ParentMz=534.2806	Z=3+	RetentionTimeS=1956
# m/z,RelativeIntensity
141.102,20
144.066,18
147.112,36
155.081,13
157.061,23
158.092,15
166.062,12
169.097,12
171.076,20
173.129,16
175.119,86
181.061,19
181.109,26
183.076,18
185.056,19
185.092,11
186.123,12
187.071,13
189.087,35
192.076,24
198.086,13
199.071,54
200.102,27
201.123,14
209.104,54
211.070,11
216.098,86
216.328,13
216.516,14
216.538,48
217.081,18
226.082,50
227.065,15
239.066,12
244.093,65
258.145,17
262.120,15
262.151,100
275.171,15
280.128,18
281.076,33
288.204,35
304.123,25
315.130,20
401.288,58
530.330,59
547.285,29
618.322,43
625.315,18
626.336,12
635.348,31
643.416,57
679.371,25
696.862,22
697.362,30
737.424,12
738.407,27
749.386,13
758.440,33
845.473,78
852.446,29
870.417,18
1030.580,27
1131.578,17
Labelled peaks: 175.119 is y1, 288.204 is y2, 401.288 is y3, 530.330 is y4, 643.416 is y5, 758.440 is y6, 845.473 is y7, 1030.580 is y8, 679.371 is y11++, 244.093 is b2, 315.130 is b3, 158.092 is y1-NH3, 635.348 is y10-NH3++, 226.082 is b2-H2O, 227.065 is b2-NH3, 216.098 is a2
Peptide matches:
#1 NEAQQK[Carbamidomethyl]SDLELLR (90%)
PTMs: carbamidomethylation on K6
Molecular formula: C66H113N21O25
Theoretical neutral mass: 1599.8216 Da
Share of listed intensity explained: 40%
Cleavages seen: 10 of 12
Precursor neutral mass: 1599.820 Da

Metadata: The biological material was derived from Bos taurus. Sample conditions: material: anterior pituitary; time: 21 weeks of age. Proteolysis was carried out with trypsin. Fragmentation was carried out by HCD, with Q Exactive HF as the instrument.